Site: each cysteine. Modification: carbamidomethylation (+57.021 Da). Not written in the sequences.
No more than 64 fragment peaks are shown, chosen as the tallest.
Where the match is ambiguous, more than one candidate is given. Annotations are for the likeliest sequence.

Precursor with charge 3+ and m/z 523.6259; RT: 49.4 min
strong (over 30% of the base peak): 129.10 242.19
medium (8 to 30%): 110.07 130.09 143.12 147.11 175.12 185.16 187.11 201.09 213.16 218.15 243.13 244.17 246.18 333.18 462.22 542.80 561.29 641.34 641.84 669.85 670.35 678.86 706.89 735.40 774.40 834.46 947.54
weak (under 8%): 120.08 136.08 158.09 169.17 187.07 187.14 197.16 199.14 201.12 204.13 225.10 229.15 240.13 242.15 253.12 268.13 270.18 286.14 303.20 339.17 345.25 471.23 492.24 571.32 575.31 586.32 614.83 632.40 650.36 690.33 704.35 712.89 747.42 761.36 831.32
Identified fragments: {"y1 +K": 147.11, "y2 +V": 246.18, "y3 +V": 345.25, "y6 +TSV": 632.40, "y7 +D": 747.42, "y8 +S": 834.46, "y9 +I": 947.54, "y10^2+ +H": 542.80, "y11^2+ +S": 586.32, "y13^2+ +LQ": 706.89, "b2 +[Carbamyl]-IL": 270.18, "y1-NH3": 130.09, "y2-NH3": 229.15, "y12-H2O^2+": 641.34, "y12-NH3^2+": 641.84, "a1": 129.10, "a2": 242.19, "int. SV": 187.11, "int. VV": 199.14, "int. IS": 201.12, "int. SH": 225.10, "int. LQ": 242.15, "H immonium": 110.07}
Top candidate: [Carbamyl]-ILQSHISDTSVVVK, fairly confident
PTMs: carbamylation on the N-terminus; Molecular formula: C68H117N19O23; Calculated mass: 1567.8570 Da; Matched intensity: 50%; Bond coverage: 11 of 13; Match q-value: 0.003; Observed mass: 1567.856 Da

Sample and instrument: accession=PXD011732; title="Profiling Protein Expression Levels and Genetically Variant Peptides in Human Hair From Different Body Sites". Material from Homo sapiens was analysed. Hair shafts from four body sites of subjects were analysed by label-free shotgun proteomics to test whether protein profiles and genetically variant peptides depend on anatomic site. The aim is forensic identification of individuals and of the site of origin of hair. Proteins were cut into peptides with trypsin. Mass spectrometer: Q Exactive. Fragmentation method: HCD.